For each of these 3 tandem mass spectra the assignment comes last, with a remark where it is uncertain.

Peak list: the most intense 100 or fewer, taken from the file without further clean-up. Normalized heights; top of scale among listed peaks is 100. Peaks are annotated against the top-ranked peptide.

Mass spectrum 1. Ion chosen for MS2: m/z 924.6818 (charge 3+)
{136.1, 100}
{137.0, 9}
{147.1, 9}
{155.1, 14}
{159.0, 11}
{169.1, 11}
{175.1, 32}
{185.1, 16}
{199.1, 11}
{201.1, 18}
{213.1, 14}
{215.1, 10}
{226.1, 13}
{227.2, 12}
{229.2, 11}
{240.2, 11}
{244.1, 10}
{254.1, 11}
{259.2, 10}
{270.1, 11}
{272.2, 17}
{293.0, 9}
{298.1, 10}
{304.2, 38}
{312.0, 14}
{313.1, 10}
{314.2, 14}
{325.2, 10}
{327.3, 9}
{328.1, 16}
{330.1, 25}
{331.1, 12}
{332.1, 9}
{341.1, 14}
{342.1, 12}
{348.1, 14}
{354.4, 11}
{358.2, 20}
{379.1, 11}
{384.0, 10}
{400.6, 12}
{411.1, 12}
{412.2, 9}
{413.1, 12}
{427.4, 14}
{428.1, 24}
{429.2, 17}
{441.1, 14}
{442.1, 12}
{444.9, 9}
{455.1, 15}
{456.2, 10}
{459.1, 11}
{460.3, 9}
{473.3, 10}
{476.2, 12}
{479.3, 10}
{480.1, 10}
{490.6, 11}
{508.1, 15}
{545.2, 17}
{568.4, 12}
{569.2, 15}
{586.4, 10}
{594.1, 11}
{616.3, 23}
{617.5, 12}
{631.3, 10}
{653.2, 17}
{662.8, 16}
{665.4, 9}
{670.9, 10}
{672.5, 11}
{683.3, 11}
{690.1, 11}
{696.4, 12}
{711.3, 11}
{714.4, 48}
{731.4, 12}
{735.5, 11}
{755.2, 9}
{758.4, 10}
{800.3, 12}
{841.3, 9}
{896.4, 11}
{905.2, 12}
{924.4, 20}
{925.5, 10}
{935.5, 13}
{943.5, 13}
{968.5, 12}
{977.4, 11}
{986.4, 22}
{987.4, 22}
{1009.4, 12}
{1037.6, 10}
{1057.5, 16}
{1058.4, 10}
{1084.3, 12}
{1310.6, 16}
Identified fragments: none
Suggested sequence: no peptide assigned

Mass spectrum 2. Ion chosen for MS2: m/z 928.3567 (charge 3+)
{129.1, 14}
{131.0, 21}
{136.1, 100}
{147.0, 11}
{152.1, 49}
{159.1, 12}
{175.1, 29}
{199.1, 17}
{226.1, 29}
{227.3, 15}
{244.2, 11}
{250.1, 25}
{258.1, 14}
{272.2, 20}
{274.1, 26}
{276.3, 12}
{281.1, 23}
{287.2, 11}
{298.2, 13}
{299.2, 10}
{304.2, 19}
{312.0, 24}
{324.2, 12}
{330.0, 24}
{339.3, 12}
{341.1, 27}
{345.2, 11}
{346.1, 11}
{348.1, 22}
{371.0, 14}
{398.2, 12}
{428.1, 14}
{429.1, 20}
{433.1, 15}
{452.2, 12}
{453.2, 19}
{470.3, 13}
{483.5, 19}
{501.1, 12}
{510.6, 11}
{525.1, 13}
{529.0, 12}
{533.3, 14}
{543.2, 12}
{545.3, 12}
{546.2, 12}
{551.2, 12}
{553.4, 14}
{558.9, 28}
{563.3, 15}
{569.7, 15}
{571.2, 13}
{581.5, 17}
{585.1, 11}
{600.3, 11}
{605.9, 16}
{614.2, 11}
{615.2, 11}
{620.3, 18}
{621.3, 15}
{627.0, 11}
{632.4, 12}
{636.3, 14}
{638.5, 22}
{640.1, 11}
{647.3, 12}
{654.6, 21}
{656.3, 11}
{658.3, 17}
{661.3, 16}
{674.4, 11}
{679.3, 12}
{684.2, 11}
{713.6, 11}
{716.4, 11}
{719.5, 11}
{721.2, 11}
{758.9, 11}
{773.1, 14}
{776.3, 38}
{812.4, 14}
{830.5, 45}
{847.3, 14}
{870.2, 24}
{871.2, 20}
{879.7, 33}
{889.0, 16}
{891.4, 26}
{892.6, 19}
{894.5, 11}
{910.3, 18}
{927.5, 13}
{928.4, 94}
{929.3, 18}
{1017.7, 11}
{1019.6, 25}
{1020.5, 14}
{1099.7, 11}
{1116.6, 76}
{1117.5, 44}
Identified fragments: 159.1 [b2], 175.1 [y1], 274.1 [b3], 304.2 [y2], 345.2 [b4], 433.1 [y3], 546.2 [y4], 647.3 [y5], 776.3 [y6], 891.4 [y7], 892.6 [y7 13C], 1116.6 [y9], 1117.5 [y9 13C]
Suggested sequence: SADAGS(ph)QKDSDDSAAT(ph)PQDETIEER (prob. 45%); else SADAGSQKDSDDS(ph)AAT(ph)PQDETIEER (prob. 20%); else SADAGSQKDS(ph)DDSAAT(ph)PQDETIEER (prob. 10%); else SADAGS(ph)QKDS(ph)DDSAATPQDETIEER (prob. 10%)
The doubt is over which residue is modified.

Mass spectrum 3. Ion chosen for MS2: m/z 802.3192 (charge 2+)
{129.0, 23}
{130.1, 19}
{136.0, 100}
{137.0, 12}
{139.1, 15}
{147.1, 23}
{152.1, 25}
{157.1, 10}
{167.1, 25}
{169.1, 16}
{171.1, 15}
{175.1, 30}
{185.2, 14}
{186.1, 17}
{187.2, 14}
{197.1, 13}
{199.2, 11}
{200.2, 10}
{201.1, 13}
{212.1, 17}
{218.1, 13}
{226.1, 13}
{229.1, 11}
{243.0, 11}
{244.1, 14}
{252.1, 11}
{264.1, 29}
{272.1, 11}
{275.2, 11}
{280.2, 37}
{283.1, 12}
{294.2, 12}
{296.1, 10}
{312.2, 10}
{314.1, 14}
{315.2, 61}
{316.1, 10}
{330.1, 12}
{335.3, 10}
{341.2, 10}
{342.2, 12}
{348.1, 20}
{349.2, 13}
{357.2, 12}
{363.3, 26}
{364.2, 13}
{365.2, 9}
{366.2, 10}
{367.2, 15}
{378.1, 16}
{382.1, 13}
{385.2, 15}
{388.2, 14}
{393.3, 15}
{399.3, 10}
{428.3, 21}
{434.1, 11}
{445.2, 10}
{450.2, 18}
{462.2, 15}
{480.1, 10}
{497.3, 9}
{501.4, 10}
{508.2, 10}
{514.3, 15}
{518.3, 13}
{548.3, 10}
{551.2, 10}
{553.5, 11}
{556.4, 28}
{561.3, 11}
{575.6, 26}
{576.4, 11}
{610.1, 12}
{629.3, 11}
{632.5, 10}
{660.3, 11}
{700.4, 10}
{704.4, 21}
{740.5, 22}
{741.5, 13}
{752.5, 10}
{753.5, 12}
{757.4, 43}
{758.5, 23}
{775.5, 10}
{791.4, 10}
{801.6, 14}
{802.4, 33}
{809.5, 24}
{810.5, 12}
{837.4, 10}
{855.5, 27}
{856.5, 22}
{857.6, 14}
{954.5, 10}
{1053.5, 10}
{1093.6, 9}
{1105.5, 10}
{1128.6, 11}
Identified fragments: 147.1 [y1], 167.1 [b2-H3PO4], 218.1 [y2], 280.2 [b3-H3PO4], 315.2 [y3], 367.2 [b4-H3PO4], 378.1 [b3], 501.4 [y5], 548.3 [b5-H3PO4], 629.3 [y7], 700.4 [y8], 753.5 [p-H3PO4²⁺], 757.4 [b6-H2O], 758.5 [b6-H2O 13C], 1128.6 [y12-H3PO4]
Suggested sequence: S(ph)PLST(ph)EEAGAADPAK (prob. 75%); else S(ph)PLS(ph)TEEAGAADPAK (prob. 20%)
The doubt is over which residue is modified.

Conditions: Sampled organism(s): Mus musculus. The experiment used Orbitrap Fusion Lumos as its mass spectrometer. Fragments were measured at unit resolution, so match them within 0.5 m/z.